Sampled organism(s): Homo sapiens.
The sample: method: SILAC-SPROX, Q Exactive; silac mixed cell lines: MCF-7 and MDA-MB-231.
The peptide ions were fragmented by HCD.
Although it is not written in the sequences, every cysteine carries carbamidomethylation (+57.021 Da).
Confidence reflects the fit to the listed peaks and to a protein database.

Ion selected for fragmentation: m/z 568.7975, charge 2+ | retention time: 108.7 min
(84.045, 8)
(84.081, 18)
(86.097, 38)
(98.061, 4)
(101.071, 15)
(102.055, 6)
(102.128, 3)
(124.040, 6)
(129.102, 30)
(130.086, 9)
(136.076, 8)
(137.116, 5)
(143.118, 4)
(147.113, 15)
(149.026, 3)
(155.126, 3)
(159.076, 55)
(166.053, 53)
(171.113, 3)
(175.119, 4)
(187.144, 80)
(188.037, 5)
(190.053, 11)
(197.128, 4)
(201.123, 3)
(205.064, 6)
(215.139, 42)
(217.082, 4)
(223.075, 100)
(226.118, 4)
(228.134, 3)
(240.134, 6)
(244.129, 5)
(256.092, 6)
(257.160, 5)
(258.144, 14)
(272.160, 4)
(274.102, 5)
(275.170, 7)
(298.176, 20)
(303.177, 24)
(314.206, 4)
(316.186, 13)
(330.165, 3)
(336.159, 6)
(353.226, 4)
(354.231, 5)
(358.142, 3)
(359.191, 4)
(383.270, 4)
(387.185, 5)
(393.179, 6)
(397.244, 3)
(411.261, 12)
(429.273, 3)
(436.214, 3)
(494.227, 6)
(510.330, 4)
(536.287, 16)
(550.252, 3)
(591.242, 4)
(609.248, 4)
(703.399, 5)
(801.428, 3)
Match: TLTLVDTGIGM[+15.9949] (50%) / TLTIVDTGIGM[+15.9949] (50%)
Leucine and isoleucine cannot be told apart here.
Precursor neutral mass: 1135.580 Da
Labelled peaks under the best match:
* 86.10 = imm. L/I
* 102.06 = y1-CH4SO
* 143.12 = int(GI-CO)
* 159.08 = y2-CH4SO
* 166.05 = y1
* 171.11 = int(GI)
* 187.14 = a2
* 197.13 = b2-H2O
* 205.06 = y2-H2O
* 215.14 = b2
* 217.08 = int(DT)
* 223.08 = y2
* 228.13 = int(GIG)
* 256.09 = int(DTG-H2O)
* 272.16 = y3-CH4SO
* 274.10 = int(DTG)
* 298.18 = b3-H2O
* 314.21 = int(TLV)
* 316.19 = b3
* 336.16 = y3
* 387.19 = int(DTGI)
* 393.18 = y4
* 411.26 = b4-H2O
* 429.27 = b4
* 494.23 = y5
* 510.33 = b5-H2O
* 591.24 = y6-H2O
* 609.25 = y6
* 801.43 = b8